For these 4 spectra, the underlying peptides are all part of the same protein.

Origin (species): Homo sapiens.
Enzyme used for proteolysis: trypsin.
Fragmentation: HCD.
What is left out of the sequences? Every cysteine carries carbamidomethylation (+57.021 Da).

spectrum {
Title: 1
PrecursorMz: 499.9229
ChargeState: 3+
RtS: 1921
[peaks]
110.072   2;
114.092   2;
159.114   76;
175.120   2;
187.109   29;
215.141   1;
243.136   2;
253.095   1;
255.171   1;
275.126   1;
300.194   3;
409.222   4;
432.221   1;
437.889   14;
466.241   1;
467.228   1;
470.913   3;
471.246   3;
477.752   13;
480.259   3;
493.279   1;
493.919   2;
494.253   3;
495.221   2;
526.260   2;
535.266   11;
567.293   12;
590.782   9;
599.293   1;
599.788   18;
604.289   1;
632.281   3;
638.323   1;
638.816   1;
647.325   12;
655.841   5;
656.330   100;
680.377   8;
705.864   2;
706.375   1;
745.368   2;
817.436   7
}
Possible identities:
1. SVLEN(+0.98)HHLSAAYR, probability 99%
Explained peaks: 175.120 [y1], 409.222 [y3], 480.259 [y4], 567.293 [y5], 680.377 [y6], 817.436 [y7], 477.752 [y8(2+)], 535.266 [y9(2+)], 599.788 [y10(2+)], 656.330 [y11(2+)], 437.889 [y11(3+)], 705.864 [y12(2+)], 470.913 [y12(3+)], 187.109 [b2], 300.194 [b3], 466.241 [b8(2+)], 590.782 [y10-18(2+)], 647.325 [y11-18(2+)], 526.260 [b5-18], 159.114 [a2], 493.919 [p-18(3+)], 215.141 [int(LE-28)], 243.136 [int(LE)], 253.095 [int(N(+0.98)H)], 275.126 [int(HH)], 495.221 [int(LEN(+0.98)H)], 110.072 [immonium H], 471.246 [y12(3+) M+1], 494.253 [p-18(3+) M+1]

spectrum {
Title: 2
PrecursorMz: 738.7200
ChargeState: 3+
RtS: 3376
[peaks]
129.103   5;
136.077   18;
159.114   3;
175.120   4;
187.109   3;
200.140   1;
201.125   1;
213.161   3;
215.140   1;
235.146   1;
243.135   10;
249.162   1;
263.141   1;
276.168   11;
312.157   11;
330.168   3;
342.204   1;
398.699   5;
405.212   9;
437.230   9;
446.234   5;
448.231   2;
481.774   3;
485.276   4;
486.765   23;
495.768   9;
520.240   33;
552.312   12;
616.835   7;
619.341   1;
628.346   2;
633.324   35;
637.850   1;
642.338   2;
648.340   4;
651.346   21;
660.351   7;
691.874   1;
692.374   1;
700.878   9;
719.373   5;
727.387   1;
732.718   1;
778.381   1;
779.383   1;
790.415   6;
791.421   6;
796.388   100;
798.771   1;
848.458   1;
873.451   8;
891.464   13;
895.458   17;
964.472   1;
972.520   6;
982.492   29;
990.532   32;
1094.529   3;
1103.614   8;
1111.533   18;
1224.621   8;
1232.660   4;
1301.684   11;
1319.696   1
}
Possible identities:
1. KNLEYAATVLESVYIDETR, probability 99%
Explained peaks: 175.120 [y1], 276.168 [y2], 405.212 [y3], 520.240 [y4], 633.324 [y5], 796.388 [y6], 398.699 [y6(2+)], 895.458 [y7], 448.231 [y7(2+)], 982.492 [y8], 1111.533 [y9], 1224.621 [y10], 485.276 [b4], 648.340 [b5], 719.373 [b6], 790.415 [b7], 891.464 [b8], 446.234 [b8(2+)], 990.532 [b9], 495.768 [b9(2+)], 1103.614 [b10], 552.312 [b10(2+)], 1232.660 [b11], 616.835 [b11(2+)], 1319.696 [b12], 660.351 [b12(2+)], 791.421 [b14(2+)], 778.381 [y6-18], 964.472 [y8-18], 873.451 [b8-18], 437.230 [b8-18(2+)], 972.520 [b9-18], 486.765 [b9-18(2+)], 1301.684 [b12-18], 651.346 [b12-18(2+)], 700.878 [b13-18(2+)], 732.718 [p-18(3+)], 159.114 [int(SV-28)], 187.109 [int(SV)], 201.125 [int(TV)], 213.161 [int(VL)], 215.140 [int(LE-28)], 235.146 [int(VY-28)], 243.135 [int(LE)], 263.141 [int(VY)], 312.157 [int(LES-18)], 330.168 [int(LES)], 342.204 [int(VLE)], 136.077 [immonium Y]

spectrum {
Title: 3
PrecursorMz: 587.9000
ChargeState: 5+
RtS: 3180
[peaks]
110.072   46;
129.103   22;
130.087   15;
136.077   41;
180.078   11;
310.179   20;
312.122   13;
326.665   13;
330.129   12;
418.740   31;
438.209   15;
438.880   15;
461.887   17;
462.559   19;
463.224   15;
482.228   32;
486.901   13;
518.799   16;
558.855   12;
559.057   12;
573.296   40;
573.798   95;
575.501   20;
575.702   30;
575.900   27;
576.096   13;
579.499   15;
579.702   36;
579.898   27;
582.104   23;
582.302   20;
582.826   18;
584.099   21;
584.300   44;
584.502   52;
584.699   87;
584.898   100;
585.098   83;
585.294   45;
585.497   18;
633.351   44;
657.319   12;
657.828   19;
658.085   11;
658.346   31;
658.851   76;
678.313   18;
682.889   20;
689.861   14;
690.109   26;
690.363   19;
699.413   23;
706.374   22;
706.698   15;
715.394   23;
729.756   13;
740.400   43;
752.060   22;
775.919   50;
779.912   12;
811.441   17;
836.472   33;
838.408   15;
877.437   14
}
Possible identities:
1. (+42.01)-HKNPYHNLMHAADVTQTVHYLLYK, probability 90%
Explained peaks: 310.179 [y2], 699.413 [y5], 836.472 [y6], 418.740 [y6(2+)], 518.799 [y8(2+)], 582.826 [y9(2+)], 633.351 [y10(2+)], 682.889 [y11(2+)], 740.400 [y12(2+)], 775.919 [y13(2+)], 811.441 [y14(2+)], 706.374 [y18(3+)], 752.060 [y19(3+)], 180.078 [b1], 438.880 [b10(3+)], 462.559 [b11(3+)], 838.408 [b21(3+)], 129.103 [y1-18], 130.087 [y1-17], 584.300 [p-18(5+)], 584.502 [p-17(5+)], 110.072 [immonium H], 136.077 [immonium Y], 584.699 [p-17(5+) M+1], 584.898 [p-17(5+) M+2], 585.098 [p-17(5+) M+3]

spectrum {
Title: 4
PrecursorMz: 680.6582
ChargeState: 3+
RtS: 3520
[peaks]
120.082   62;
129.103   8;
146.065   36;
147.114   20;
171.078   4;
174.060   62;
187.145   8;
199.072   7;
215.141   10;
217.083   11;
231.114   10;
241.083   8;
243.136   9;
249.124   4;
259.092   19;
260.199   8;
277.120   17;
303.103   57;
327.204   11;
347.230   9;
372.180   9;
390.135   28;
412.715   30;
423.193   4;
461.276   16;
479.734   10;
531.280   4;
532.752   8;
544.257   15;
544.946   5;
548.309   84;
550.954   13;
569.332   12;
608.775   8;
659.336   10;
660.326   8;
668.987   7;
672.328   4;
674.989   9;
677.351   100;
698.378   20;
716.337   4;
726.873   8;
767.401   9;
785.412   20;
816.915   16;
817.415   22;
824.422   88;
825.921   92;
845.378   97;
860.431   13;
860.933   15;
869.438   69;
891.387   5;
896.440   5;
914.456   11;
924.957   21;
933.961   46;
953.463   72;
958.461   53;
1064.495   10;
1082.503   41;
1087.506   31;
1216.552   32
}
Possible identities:
1. (+42.01)-MESPTKEIEEFESNSLK, probability 99%
Explained peaks: 147.114 [y1], 260.199 [y2], 347.230 [y3], 461.276 [y4], 548.309 [y5], 677.351 [y6], 824.422 [y7], 412.715 [y7(2+)], 953.463 [y8], 1082.503 [y9], 726.873 [y12(2+)], 825.921 [y14(2+)], 550.954 [y14(3+)], 869.438 [y15(2+)], 933.961 [y16(2+)], 174.060 [b1], 303.103 [b2], 390.135 [b3], 716.337 [b6], 845.378 [b7], 423.193 [b7(2+)], 958.461 [b8], 479.734 [b8(2+)], 1087.506 [b9], 544.257 [b9(2+)], 1216.552 [b10], 608.775 [b10(2+)], 129.103 [y1-18], 531.280 [y5-17], 659.336 [y6-18], 660.326 [y6-17], 1064.495 [y9-18], 532.752 [y9-18(2+)], 816.915 [y14-18(2+)], 817.415 [y14-17(2+)], 860.431 [y15-18(2+)], 924.957 [y16-18(2+)], 146.065 [a1], 674.989 [p-17(3+)], 199.072 [int(ES-18)], 215.141 [int(EI-28)], 217.083 [int(ES)], 243.136 [int(EI)], 249.124 [int(EF-28)], 277.120 [int(EF)], 327.204 [int(PTK)], 372.180 [int(EIE)], 569.332 [int(PTKEI)], 698.378 [int(PTKEIE)], 120.082 [immonium F], 860.933 [y15-18(2+) M+1]

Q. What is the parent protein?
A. Dual specificity calcium/calmodulin-dependent 3',5'-cyclic nucleotide phosphodiesterase 1C (PDE1C, Q14123).

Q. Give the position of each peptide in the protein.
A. MESPTKEIEEFESNSLK (1-17), KNLEYAATVLESVYIDETR (63-81), HKNPYHNLMHAADVTQTVHYLLYK (223-246), SVLENHHLSAAYR (295-307).

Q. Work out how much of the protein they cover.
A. 73 of 709 residues covered (10%).